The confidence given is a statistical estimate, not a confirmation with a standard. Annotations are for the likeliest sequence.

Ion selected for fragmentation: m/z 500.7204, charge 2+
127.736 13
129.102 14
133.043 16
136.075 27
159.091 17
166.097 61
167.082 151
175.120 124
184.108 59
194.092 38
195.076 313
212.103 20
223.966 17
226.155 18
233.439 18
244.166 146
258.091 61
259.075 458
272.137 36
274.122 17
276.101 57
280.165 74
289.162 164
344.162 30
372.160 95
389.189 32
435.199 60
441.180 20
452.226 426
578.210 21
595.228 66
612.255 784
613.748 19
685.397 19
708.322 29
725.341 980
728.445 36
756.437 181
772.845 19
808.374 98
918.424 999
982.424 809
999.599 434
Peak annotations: 175.120 is y1 +R, 289.162 is y2 +N, 452.226 is y3 +Y, 612.255 is y4 +C(cam), 725.341 is y5 +L, 276.101 is b2 +QM(ox), 389.189 is b3 +L, 272.137 is y2-NH3, 435.199 is y3-NH3, 595.228 is y4-NH3, 808.374 is y6-CH4SO, 212.103 is b2-CH4SO, 258.091 is b2-H2O, 259.075 is b2-NH3, 372.160 is b3-NH3, 274.122 is internal LC(cam), 133.043 is C(cam) immonium, 136.075 is Y immonium
ID: QM(ox)LC(cam)YNR, probability 0.99
Mass error: -0.4 ppm; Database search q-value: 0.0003; Order not fixed by the main ion series: Q1-M2

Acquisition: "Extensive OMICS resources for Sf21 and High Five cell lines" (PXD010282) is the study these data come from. The study covers Spodoptera frugiperda and Trichoplusia ni. Experimental condition: strain: High Five; material: cells; extract: tryptic peptides, high pH reversed-phase prefractionated; method: MaxQuant Andromeda peak list, HCD FTMS. Proteolytic enzyme: trypsin. Fragment peaks have been charge-reduced to 1+ wherever their charge could be determined.